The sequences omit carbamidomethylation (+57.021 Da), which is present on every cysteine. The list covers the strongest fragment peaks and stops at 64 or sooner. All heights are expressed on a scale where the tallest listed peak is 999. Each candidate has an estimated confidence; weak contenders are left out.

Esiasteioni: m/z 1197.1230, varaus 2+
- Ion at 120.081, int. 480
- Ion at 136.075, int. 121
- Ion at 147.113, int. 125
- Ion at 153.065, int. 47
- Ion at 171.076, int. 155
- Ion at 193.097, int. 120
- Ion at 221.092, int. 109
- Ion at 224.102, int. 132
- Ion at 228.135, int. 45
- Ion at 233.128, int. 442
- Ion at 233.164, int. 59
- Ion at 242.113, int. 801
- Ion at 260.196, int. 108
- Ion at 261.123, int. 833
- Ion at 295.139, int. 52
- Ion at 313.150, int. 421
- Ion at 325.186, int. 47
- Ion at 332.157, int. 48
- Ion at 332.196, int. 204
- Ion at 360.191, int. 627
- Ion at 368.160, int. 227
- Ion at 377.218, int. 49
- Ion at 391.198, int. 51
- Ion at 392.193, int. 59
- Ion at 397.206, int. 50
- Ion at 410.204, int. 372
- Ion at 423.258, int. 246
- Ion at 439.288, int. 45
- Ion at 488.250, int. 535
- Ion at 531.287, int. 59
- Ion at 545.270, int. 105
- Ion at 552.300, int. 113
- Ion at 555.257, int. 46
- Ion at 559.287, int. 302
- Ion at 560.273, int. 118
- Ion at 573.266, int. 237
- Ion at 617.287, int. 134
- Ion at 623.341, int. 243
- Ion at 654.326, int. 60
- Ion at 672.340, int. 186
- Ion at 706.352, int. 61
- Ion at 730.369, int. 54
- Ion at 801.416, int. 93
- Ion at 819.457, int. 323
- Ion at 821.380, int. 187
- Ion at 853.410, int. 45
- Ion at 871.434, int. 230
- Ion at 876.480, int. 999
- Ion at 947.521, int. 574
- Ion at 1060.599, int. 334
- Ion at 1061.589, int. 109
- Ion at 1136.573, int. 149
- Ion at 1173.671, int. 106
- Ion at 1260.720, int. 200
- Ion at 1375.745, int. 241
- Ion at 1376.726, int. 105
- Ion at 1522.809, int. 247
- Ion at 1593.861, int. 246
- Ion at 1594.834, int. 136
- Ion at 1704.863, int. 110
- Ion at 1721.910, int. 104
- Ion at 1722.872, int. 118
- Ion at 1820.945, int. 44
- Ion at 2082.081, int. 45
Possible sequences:
- (ac)-AGAAPYVQAFDSLLAGPVAEYLK | probable
Calculated mass: 2392.2315 Da | Error: -0.0 ppm | Explained intensity: 84% | Organism: Homo sapiens | Observed mass: 2392.231 Da
Annotation:
120.08: immonium F
136.08: immonium Y
147.11: y1
153.07: b2-H2O
171.08: b2
224.10: b3-H2O
228.14: int(VQ)
233.13: int(PY-CO)
242.11: b3
260.20: y2
261.12: int(PY)
295.14: b4-H2O
313.15: b4
325.19: int(AGPV)
332.16: int(APY)
360.19: int(PYV)
391.20: int(YVQ)
392.19: b5-H2O
397.21: int(PVAE)
410.20: b5
423.26: y3
488.25: int(PYVQ)
545.27: a6
552.30: y4
555.26: b6-H2O
559.29: int(PYVQA)
560.27: int(PVAEY)
573.27: b6
623.34: y5
654.33: b7-H2O
672.34: b7
706.35: int(PYVQAF)
819.46: y7
853.41: b9-H2O
871.43: b9
876.48: y8
947.52: y9
1060.60: y10
1173.67: y11
1260.72: y12
1375.75: y13
1522.81: y14
1593.86: y15
1704.86: y16-NH3
1721.91: y16

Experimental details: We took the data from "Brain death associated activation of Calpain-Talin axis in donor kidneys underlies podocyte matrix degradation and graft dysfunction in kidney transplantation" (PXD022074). The sample derives from Homo sapiens. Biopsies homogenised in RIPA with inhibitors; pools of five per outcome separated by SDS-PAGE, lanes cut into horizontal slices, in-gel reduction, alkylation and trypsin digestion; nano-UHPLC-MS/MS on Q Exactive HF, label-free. The sample: run type: fraction series; material: kidney cortex biopsy, pooled; fraction: gel slice 13. Protease for the digest: trypsin. Analysis was carried out on Q Exactive HF.